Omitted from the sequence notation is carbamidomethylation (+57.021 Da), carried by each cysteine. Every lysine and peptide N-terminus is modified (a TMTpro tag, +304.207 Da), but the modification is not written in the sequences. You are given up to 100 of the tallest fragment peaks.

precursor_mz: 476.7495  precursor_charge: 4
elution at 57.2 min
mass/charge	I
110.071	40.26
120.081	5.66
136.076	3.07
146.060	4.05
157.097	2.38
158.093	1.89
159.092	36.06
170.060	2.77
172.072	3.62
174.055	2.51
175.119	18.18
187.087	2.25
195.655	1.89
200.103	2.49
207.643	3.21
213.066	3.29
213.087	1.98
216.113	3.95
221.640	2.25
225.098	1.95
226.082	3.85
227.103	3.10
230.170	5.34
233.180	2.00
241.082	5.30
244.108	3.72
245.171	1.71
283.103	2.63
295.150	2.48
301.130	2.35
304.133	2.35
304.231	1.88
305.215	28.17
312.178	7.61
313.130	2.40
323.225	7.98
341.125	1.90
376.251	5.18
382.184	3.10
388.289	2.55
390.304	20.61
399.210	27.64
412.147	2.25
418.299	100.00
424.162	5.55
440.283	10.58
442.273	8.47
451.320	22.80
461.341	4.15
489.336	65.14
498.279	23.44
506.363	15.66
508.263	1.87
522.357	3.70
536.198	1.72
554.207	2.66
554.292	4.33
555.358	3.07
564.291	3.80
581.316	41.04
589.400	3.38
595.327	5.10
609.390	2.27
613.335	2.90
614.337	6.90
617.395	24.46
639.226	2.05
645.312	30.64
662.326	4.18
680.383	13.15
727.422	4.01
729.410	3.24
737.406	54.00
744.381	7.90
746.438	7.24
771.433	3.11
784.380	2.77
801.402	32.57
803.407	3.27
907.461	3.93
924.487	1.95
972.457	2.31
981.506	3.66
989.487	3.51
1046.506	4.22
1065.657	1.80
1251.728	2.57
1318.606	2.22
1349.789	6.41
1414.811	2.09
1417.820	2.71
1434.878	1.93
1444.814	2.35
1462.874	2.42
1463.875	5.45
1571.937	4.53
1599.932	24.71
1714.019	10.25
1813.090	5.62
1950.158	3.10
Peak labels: y1 +R = 175.12, y2 +H = 312.18, y3 +S = 399.21, y4 +V = 498.28, y5 +M[+15.9949] = 645.31, y6 +V = 744.38, y7 +G = 801.40, b1 +L = 418.30, b2 +A = 489.34, b3 +Q = 617.40, b4 +E = 746.44, y1-NH3 = 158.09, y2-NH3 = 295.15, y3-NH3 = 382.18, y5-CH4SO = 581.32, y6-CH4SO = 680.38, y7-CH4SO = 737.41, y7-NH3 = 784.38, b4-NH3 = 729.41, a1 = 390.30, a2 = 461.34, a3 = 589.40, internal-GV = 157.10, internal-NG = 172.07, internal-AQ = 200.10, internal-GW-CO = 216.11, internal-SH = 225.10, internal-GW = 244.11, internal-GWG = 301.13, internal-GVM[+15.9949] = 304.13, H immonium = 110.07, W immonium = 159.09, cleaved tag = 305.22
What it could be:
#1 LAQENGWGVM[+15.9949]VSHR [99%]
Modified residues: oxidation on M10; Molecular formula: C76[13C]7H131N23[15N]2O24S; Mass error: -0.3 ppm; Backbone bonds with an ion: 11 of 13; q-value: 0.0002; Protein match: Gamma-enolase (Eno2, P07323); Position in protein: 359-372; Taxon: Rattus norvegicus

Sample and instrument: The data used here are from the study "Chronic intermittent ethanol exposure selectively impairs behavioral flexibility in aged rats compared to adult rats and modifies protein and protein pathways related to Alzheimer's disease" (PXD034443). The sample is from Rattus norvegicus. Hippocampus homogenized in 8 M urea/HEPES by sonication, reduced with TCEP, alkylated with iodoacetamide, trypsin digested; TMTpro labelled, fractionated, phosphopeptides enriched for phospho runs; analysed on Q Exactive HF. Sample conditions: material: hippocampus; time: young adult (8 weeks old at start); tmt mix: ethanol gavage and water gavage rats; fraction: 3. Digestion was done with trypsin. The experiment used Q Exactive HF as its mass spectrometer.